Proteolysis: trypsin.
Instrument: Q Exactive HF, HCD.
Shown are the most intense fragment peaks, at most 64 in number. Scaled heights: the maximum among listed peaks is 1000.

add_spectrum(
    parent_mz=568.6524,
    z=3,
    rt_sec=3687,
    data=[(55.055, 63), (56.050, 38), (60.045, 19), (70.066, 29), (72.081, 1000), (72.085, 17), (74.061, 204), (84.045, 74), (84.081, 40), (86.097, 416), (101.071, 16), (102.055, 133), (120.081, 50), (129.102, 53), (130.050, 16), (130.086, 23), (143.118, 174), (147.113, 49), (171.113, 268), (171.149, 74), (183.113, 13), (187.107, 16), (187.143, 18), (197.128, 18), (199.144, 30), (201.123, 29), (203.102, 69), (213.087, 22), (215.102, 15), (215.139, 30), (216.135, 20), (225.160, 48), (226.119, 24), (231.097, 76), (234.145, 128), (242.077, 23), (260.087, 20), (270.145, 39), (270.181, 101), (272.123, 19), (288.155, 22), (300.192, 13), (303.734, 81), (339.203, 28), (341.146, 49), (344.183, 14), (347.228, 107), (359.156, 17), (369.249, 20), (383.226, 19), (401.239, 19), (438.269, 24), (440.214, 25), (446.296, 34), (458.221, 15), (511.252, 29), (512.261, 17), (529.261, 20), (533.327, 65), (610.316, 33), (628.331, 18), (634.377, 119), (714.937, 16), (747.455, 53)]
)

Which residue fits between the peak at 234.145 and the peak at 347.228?
The gap equals 113.083 and corresponds to leucine or isoleucine (L/I), which has a residue mass of 113.084.

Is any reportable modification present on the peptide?
No, there is none to report.

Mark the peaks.
m/z 147.113: y1
m/z 74.061: y1++
m/z 234.145: y2
m/z 347.228: y3
m/z 446.296: y4
m/z 533.327: y5
m/z 634.377: y6
m/z 747.455: y7
m/z 171.113: b2
m/z 270.181: b3
m/z 369.249: b4
m/z 628.331: b7
m/z 129.102: y1-H2O
m/z 130.086: y1-NH3
m/z 216.135: y2-H2O
m/z 215.139: y4-NH3++
m/z 610.316: b7-H2O
m/z 143.118: a2
m/z 171.149: internal VV-CO
m/z 183.113: internal VT-H2O
m/z 187.107: internal SV
m/z 199.144: internal VV
m/z 201.123: internal VT
m/z 203.102: internal TE-CO
m/z 213.087: internal TE-H2O
m/z 215.102: internal VD
m/z 231.097: internal TE
m/z 242.077: internal DGS-H2O
m/z 260.087: internal DGS
m/z 270.145: internal SVT-H2O
m/z 272.123: internal VDG
m/z 288.155: internal SVT
m/z 300.192: internal SVL
m/z 344.183: internal TEL
m/z 359.156: internal VDGS
m/z 401.239: internal LTSV
m/z 60.045: imm(S)
m/z 72.081: imm(V)
m/z 84.045: imm(E-H2O)
m/z 84.081: imm(K-NH3)
m/z 86.097: imm(L/I)
m/z 102.055: imm(E)

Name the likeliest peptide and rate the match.
VAVVDGSVTELTSVLSK
Conf.: very strong, 99%
Could also be: n/a

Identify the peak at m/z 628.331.
Peak at m/z 628.331, assigned b7: the first 7 residues (VAVVDGS), charge 1+.

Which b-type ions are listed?
b2, b3, b4 and b7.

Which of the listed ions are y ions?
y1, y2, y3, y4, y5, y6 and y7.